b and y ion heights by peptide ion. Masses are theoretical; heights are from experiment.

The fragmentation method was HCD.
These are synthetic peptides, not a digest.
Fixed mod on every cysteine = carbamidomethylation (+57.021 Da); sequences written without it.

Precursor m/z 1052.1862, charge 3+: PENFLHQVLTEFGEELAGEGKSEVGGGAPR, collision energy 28
mz:175.119 ab:21 label:y1
mz:227.103 ab:16 label:b2
mz:272.172 ab:18 label:y2
mz:341.146 ab:27 label:b3
mz:400.230 ab:8 label:y4
mz:457.252 ab:9 label:y5
mz:488.214 ab:28 label:b4
mz:507.770 ab:18 label:y11 2+
mz:514.273 ab:39 label:y6
mz:572.291 ab:7 label:y12 2+
mz:600.802 ab:32 label:y13 2+
mz:601.298 ab:33 label:b5
mz:613.342 ab:24 label:y7
mz:636.321 ab:21 label:y14 2+
mz:654.833 ab:8 label:b11 2+
mz:692.863 ab:16 label:y15 2+
mz:738.357 ab:38 label:b6
mz:742.384 ab:22 label:y8
mz:756.878 ab:9 label:b13 2+
mz:757.384 ab:23 label:y16 2+
mz:821.399 ab:15 label:b14 2+
mz:821.905 ab:15 label:y17 2+
mz:829.416 ab:52 label:y9
mz:850.416 ab:10 label:y18 2+
mz:866.416 ab:34 label:b7
mz:885.920 ab:24 label:b15 2+
mz:923.950 ab:21 label:y19 2+
mz:942.462 ab:12 label:b16 2+
mz:957.511 ab:18 label:y10
mz:965.484 ab:38 label:b8
mz:988.471 ab:11 label:y20 2+
mz:1006.492 ab:10 label:b18 2+
mz:1014.533 ab:59 label:y11
mz:1038.995 ab:20 label:y21 2+
mz:1078.568 ab:24 label:b9
mz:1095.537 ab:36 label:y22 2+
mz:1143.575 ab:20 label:y12
mz:1145.072 ab:32 label:y23 2+
mz:1163.571 ab:10 label:b21 2+
mz:1179.616 ab:14 label:b10
mz:1200.597 ab:100 label:y13
mz:1209.101 ab:20 label:y24 2+
mz:1271.634 ab:56 label:y14
mz:1277.630 ab:53 label:y25 2+
mz:1308.658 ab:22 label:b11
mz:1334.172 ab:18 label:y26 2+
mz:1384.718 ab:21 label:y15
mz:1513.760 ab:17 label:y16
mz:1770.833 ab:8 label:b15

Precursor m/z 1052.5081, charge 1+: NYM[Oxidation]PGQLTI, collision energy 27
mz:278.114 ab:8 label:b2
mz:425.149 ab:17 label:b3
mz:579.223 ab:2 label:b5
mz:628.366 ab:100 label:y6
mz:707.282 ab:8 label:b6
mz:775.402 ab:9 label:y7
mz:820.366 ab:13 label:b7
mz:921.413 ab:3 label:b8

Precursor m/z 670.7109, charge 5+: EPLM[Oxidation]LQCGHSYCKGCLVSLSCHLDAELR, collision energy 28
mz:175.119 ab:33 label:y1
mz:227.103 ab:34 label:b2
mz:288.203 ab:76 label:y2
mz:340.187 ab:11 label:b3
mz:405.205 ab:9 label:y10 3+
mz:427.230 ab:33 label:y7 2+
mz:488.283 ab:36 label:y4
mz:550.761 ab:43 label:y9 2+
mz:577.284 ab:9 label:y15 3+
mz:603.310 ab:100 label:y5
mz:607.303 ab:24 label:y10 2+
mz:650.819 ab:80 label:y11 2+
mz:673.325 ab:13 label:y17 3+
mz:700.354 ab:64 label:y12 2+
mz:716.394 ab:77 label:y6
mz:727.680 ab:17 label:y18 3+
mz:728.365 ab:19 label:b6
mz:756.690 ab:34 label:y19 3+
mz:756.896 ab:30 label:y13 2+
mz:821.384 ab:35 label:y21 3+
mz:836.911 ab:18 label:y14 2+
mz:853.453 ab:24 label:y7
mz:865.422 ab:36 label:y15 2+
mz:874.728 ab:34 label:y22 3+
mz:917.414 ab:11 label:y23 3+
mz:955.108 ab:12 label:y24 3+
mz:1100.515 ab:11 label:y9
mz:1213.599 ab:11 label:y10
mz:1300.631 ab:14 label:y11

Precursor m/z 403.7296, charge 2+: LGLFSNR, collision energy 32
mz:171.113 ab:21 label:b2
mz:175.119 ab:13 label:y1
mz:262.135 ab:2 label:y4 2+
mz:284.197 ab:6 label:b3
mz:289.162 ab:5 label:y2
mz:318.677 ab:1 label:y5 2+
mz:347.188 ab:1 label:y6 2+
mz:376.194 ab:53 label:y3
mz:431.265 ab:1 label:b4
mz:523.262 ab:100 label:y4
mz:636.346 ab:30 label:y5
mz:693.368 ab:94 label:y6

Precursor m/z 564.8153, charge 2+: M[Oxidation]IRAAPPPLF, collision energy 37
mz:166.086 ab:5 label:y1
mz:279.170 ab:1 label:y2
mz:280.155 ab:19 label:b5 2+
mz:328.681 ab:82 label:b6 2+
mz:376.223 ab:3 label:y3
mz:377.207 ab:16 label:b7 2+
mz:417.228 ab:1 label:b3
mz:425.734 ab:2 label:b8 2+
mz:473.276 ab:8 label:y4
mz:488.265 ab:2 label:b4
mz:559.302 ab:100 label:b5
mz:570.329 ab:2 label:y5
mz:656.355 ab:9 label:b6
mz:753.408 ab:1 label:b7
mz:868.504 ab:1 label:y8
mz:963.544 ab:2 label:b9

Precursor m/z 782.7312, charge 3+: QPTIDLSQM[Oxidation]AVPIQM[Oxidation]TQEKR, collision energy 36
mz:175.119 ab:26 label:y1
mz:226.119 ab:5 label:b2
mz:303.214 ab:26 label:y2
mz:432.257 ab:4 label:y3
mz:555.277 ab:5 label:b5
mz:560.315 ab:7 label:y4
mz:573.800 ab:28 label:y9 2+
mz:623.335 ab:5 label:y10 2+
mz:661.363 ab:15 label:y5
mz:668.361 ab:5 label:b6
mz:755.393 ab:12 label:b7
mz:808.398 ab:11 label:y6
mz:883.452 ab:15 label:b8
mz:936.457 ab:16 label:y7
mz:1049.541 ab:5 label:y8
mz:1146.594 ab:100 label:y9

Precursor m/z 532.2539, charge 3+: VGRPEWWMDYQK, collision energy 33
mz:147.113 ab:17 label:y1
mz:157.097 ab:2 label:b2
mz:270.150 ab:2 label:b5 2+
mz:275.171 ab:17 label:y2
mz:313.198 ab:16 label:b3
mz:342.655 ab:4 label:y5 2+
mz:363.190 ab:10 label:b6 2+
mz:410.251 ab:3 label:b4
mz:435.694 ab:2 label:y6 2+
mz:438.235 ab:37 label:y3
mz:456.230 ab:9 label:b7 2+
mz:521.750 ab:1 label:b8 2+
mz:539.294 ab:77 label:b5
mz:553.262 ab:58 label:y4
mz:684.302 ab:100 label:y5
mz:719.832 ab:2 label:y10 2+
mz:724.824 ab:1 label:b11 2+
mz:725.373 ab:83 label:b6
mz:748.343 ab:33 label:y11 2+
mz:870.381 ab:26 label:y6
mz:911.452 ab:25 label:b7
mz:1042.493 ab:1 label:b8
mz:1056.461 ab:2 label:y7
mz:1157.520 ab:3 label:b9
mz:1282.556 ab:1 label:y9
mz:1320.583 ab:1 label:b10

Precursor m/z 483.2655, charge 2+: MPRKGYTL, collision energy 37
mz:132.102 ab:53 label:y1
mz:233.150 ab:45 label:y2
mz:367.194 ab:7 label:b6 2+
mz:385.202 ab:16 label:b3
mz:417.745 ab:14 label:y7 2+
mz:513.297 ab:19 label:b4
mz:570.318 ab:29 label:b5
mz:733.381 ab:46 label:b6
mz:737.430 ab:18 label:y6
mz:834.483 ab:100 label:y7

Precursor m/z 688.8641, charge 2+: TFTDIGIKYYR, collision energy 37
mz:175.119 ab:24 label:y1
mz:249.123 ab:61 label:b2
mz:338.182 ab:9 label:y2
mz:350.171 ab:7 label:b3
mz:400.227 ab:6 label:y6 2+
mz:456.769 ab:15 label:y7 2+
mz:465.198 ab:12 label:b4
mz:501.246 ab:23 label:y3
mz:514.282 ab:5 label:y8 2+
mz:564.806 ab:11 label:y9 2+
mz:629.341 ab:40 label:y4
mz:635.304 ab:2 label:b6
mz:638.340 ab:3 label:y10 2+
mz:742.425 ab:16 label:y5
mz:799.446 ab:100 label:y6
mz:912.530 ab:59 label:y7
mz:1027.557 ab:37 label:y8
mz:1128.605 ab:55 label:y9
mz:1275.673 ab:3 label:y10

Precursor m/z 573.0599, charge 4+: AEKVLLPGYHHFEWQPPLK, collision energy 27
mz:147.113 ab:4 label:y1
mz:201.087 ab:4 label:b2
mz:227.655 ab:4 label:y4 2+
mz:260.197 ab:2 label:y2
mz:271.171 ab:2 label:b5 2+
mz:327.713 ab:4 label:b6 2+
mz:329.182 ab:4 label:b3
mz:357.250 ab:2 label:y3
mz:384.724 ab:2 label:y6 2+
mz:428.250 ab:8 label:b4
mz:454.302 ab:34 label:y4
mz:507.933 ab:2 label:b13 3+
mz:541.334 ab:49 label:b5
mz:545.940 ab:100 label:y13 3+
mz:582.361 ab:3 label:y5
mz:583.635 ab:2 label:y14 3+
mz:591.309 ab:3 label:y9 2+
mz:612.646 ab:4 label:b15 3+
mz:654.419 ab:26 label:b6
mz:659.838 ab:5 label:y10 2+
mz:697.051 ab:5 label:y17 3+
mz:741.370 ab:4 label:y11 2+
mz:761.396 ab:8 label:b13 2+
mz:768.440 ab:5 label:y6
mz:769.881 ab:20 label:y12 2+
mz:818.407 ab:97 label:y13 2+
mz:854.436 ab:4 label:b14 2+
mz:874.949 ab:2 label:y14 2+
mz:897.483 ab:3 label:y7
mz:931.491 ab:2 label:y15 2+
mz:1044.551 ab:3 label:y8
mz:1181.610 ab:1 label:y9

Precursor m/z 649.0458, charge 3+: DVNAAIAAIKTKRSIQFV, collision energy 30
mz:118.086 ab:2 label:y1
mz:215.103 ab:28 label:b2
mz:265.155 ab:4 label:y2
mz:329.146 ab:20 label:b3
mz:393.213 ab:2 label:y3
mz:400.183 ab:10 label:b4
mz:471.220 ab:4 label:b5
mz:489.790 ab:1 label:y8 2+
mz:553.838 ab:2 label:y9 2+
mz:584.304 ab:1 label:b6
mz:610.380 ab:3 label:y10 2+
mz:645.898 ab:7 label:y11 2+
mz:676.904 ab:1 label:b13 2+
mz:681.417 ab:26 label:y12 2+
mz:737.959 ab:32 label:y13 2+
mz:749.430 ab:3 label:y6
mz:773.477 ab:50 label:y14 2+
mz:808.996 ab:37 label:y15 2+
mz:840.991 ab:2 label:b16 2+
mz:866.017 ab:100 label:y16 2+
mz:877.525 ab:2 label:y7
mz:914.526 ab:1 label:b17 2+
mz:915.552 ab:1 label:y17 2+
mz:978.573 ab:6 label:y8
mz:1106.668 ab:6 label:y9
mz:1219.752 ab:2 label:y10
mz:1290.789 ab:2 label:y11
mz:1361.826 ab:1 label:y12

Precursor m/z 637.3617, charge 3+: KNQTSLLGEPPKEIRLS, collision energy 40
mz:106.050 ab:2 label:y1
mz:219.134 ab:1 label:y2
mz:243.145 ab:10 label:b2
mz:371.204 ab:5 label:b3
mz:373.232 ab:10 label:y6 2+
mz:375.235 ab:7 label:y3
mz:393.229 ab:1 label:b7 2+
mz:421.758 ab:47 label:y7 2+
mz:470.285 ab:79 label:y8 2+
mz:472.251 ab:3 label:b4
mz:488.319 ab:46 label:y4
mz:559.283 ab:8 label:b5
mz:563.317 ab:3 label:y10 2+
mz:583.314 ab:2 label:b11 2+
mz:617.362 ab:38 label:y5
mz:619.859 ab:4 label:y11 2+
mz:672.367 ab:20 label:b6
mz:676.401 ab:1 label:y12 2+
mz:745.457 ab:31 label:y6
mz:768.425 ab:2 label:b14 2+
mz:770.441 ab:1 label:y14 2+
mz:785.452 ab:3 label:b7
mz:842.509 ab:100 label:y7
mz:891.491 ab:1 label:y16 2+
mz:939.562 ab:91 label:y8
mz:971.516 ab:6 label:b9
mz:1068.605 ab:4 label:y9
mz:1125.626 ab:24 label:y10
mz:1238.710 ab:9 label:y11
mz:1351.794 ab:1 label:y12
mz:1438.826 ab:3 label:y13

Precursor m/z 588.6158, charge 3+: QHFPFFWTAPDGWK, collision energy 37
mz:147.113 ab:56 label:y1
mz:266.125 ab:34 label:b2
mz:301.650 ab:31 label:y5 2+
mz:333.192 ab:12 label:y2
mz:390.214 ab:53 label:y3
mz:413.193 ab:57 label:b3
mz:505.241 ab:22 label:y4
mz:602.293 ab:100 label:y5
mz:657.314 ab:29 label:b5
mz:673.330 ab:41 label:y6
mz:774.378 ab:50 label:y7
mz:804.383 ab:27 label:b6
mz:960.457 ab:12 label:y8

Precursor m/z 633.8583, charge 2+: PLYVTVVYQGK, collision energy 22
mz:147.113 ab:1 label:y1
mz:204.134 ab:9 label:y2
mz:211.144 ab:66 label:b2
mz:332.193 ab:8 label:y3
mz:374.207 ab:44 label:b3
mz:473.276 ab:37 label:b4
mz:495.256 ab:18 label:y4
mz:528.790 ab:4 label:y9 2+
mz:574.324 ab:13 label:b5
mz:594.325 ab:24 label:y5
mz:673.392 ab:11 label:b6
mz:693.393 ab:22 label:y6
mz:772.460 ab:9 label:b7
mz:794.441 ab:67 label:y7
mz:893.509 ab:41 label:y8
mz:935.524 ab:2 label:b8
mz:1056.572 ab:100 label:y9
mz:1063.582 ab:4 label:b9
mz:1120.604 ab:2 label:b10
mz:1169.656 ab:11 label:y10